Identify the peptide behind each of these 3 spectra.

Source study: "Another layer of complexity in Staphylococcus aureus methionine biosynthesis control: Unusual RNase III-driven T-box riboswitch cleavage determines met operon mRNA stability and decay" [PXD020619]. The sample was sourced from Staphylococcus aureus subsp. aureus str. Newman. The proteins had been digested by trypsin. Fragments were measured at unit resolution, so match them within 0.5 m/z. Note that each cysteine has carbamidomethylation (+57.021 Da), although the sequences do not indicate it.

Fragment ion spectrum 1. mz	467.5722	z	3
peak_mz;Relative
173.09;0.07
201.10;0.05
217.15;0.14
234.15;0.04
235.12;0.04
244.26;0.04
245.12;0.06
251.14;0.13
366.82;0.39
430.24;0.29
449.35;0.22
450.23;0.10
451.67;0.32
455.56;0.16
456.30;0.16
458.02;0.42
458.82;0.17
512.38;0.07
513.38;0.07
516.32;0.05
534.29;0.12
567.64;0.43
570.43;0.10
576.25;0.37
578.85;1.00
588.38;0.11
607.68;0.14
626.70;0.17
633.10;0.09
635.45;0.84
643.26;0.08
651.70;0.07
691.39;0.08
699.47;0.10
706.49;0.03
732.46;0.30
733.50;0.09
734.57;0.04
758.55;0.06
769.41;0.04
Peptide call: MLMHNGEINTIK (confidence 90%)
Marked peaks: 217.15 = a2, 245.12 = b2, 578.85 = y10++, 588.38 = y5, 635.45 = y11++

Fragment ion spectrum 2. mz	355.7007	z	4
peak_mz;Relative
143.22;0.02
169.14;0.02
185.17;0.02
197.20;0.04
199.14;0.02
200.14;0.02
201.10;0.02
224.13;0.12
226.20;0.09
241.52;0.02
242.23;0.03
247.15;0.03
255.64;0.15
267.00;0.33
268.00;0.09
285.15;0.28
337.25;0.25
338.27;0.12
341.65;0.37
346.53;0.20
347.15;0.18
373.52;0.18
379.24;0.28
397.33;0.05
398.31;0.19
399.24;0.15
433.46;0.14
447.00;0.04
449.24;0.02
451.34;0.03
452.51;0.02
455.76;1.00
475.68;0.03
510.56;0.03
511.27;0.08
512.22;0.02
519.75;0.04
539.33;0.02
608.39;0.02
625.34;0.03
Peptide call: RQPQDIGIHSIR (confidence 99%)
Marked peaks: 255.64 = b4++, 267.00 = b2-H2O, 285.15 = b2, 341.65 = y6++, 347.15 = y9+++, 379.24 = y10+++, 398.31 = b7++ or y7++, 455.76 = y8++, 519.75 = y9++

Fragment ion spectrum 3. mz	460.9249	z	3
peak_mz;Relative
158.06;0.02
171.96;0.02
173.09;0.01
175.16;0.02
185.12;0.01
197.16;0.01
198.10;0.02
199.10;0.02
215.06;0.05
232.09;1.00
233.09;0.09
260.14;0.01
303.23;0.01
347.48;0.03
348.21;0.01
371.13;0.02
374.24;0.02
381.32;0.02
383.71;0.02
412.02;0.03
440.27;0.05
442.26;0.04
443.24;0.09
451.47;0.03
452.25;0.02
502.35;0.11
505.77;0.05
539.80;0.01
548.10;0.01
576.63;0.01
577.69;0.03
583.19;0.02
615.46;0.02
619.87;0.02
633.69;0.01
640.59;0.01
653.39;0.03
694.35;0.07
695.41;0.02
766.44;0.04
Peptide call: AADLPANLIQAQR (confidence 90%)
Marked peaks: 158.06 = y1-NH3, 175.16 = y1, 374.24 = y3, 383.71 = b8++, 502.35 = y4, 505.77 = y9++, 615.46 = y5, 653.39 = b7, 766.44 = b8